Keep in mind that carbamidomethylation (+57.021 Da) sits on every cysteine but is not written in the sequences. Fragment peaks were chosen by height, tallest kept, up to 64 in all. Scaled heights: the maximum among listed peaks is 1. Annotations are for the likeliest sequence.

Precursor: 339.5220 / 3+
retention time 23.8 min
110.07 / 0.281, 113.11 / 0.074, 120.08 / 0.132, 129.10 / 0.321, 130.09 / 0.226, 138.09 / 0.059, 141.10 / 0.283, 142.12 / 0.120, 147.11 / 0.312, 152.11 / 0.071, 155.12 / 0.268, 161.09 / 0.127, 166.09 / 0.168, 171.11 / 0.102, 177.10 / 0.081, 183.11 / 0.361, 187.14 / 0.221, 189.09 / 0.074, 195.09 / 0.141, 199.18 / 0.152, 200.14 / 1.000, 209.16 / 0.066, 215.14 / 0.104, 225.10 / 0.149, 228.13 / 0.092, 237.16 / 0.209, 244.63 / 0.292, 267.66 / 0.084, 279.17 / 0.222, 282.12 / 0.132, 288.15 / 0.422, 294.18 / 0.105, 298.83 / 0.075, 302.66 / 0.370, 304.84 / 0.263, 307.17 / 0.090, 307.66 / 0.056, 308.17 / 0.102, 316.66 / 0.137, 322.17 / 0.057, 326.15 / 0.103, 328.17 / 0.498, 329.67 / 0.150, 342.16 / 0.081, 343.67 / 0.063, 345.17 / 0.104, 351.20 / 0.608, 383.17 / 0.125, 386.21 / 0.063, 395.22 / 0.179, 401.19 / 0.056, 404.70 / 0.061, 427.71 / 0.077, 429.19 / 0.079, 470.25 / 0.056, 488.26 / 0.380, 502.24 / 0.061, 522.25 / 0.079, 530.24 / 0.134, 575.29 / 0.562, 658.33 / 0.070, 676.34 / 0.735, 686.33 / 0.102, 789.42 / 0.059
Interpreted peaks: 110.07 = imm(H) | 120.08 = imm(F) | 129.10 = y1-H2O | 130.09 = y1-NH3 | 147.11 = y1 | 161.09 = TS-CO internal | 187.14 = LT-CO internal | 189.09 = TS internal | 195.09 = HG internal | 200.14 = a2 | 215.14 = LT internal | 225.10 = SH internal | 228.13 = b2 | 244.63 = y4^2 | 282.12 = SHG internal | 288.15 = y5^2 | 294.18 = y2 | 326.15 = TSH internal | 329.67 = y6-H2O^2 | 342.16 = HGF internal | 351.20 = y3 | 383.17 = TSHG internal | 386.21 = y7-H2O^2 | 395.22 = y7^2 | 429.19 = SHGF internal | 470.25 = y4-H2O | 488.26 = y4 | 575.29 = y5 | 658.33 = y6-H2O | 676.34 = y6 | 789.42 = y7
Putative IDs:
  NLLTSHGFK (very high)
Calculated monoisotopic mass: 1015.5451 Da
Intensity explained: 61%
Bond coverage: 7 of 8
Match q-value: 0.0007
Protein: Periplasmic oligopeptide-binding protein (oppA, A0A0D8FXN5)
Position in protein: 427-435
Taxon: Ferrimicrobium acidiphilum
Precursor neutral mass: 1015.544 Da
Residues the ladder does not order: N1-L2

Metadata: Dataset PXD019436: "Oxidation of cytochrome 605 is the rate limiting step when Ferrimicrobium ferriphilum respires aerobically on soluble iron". The origin of the sample is Ferrimicrobium acidiphilum DSM 19497. Recorded for this sample: strain: DSM 19497; material: cells. The digesting enzyme was trypsin. Fragment spectra were generated by HCD and measured on Orbitrap Fusion.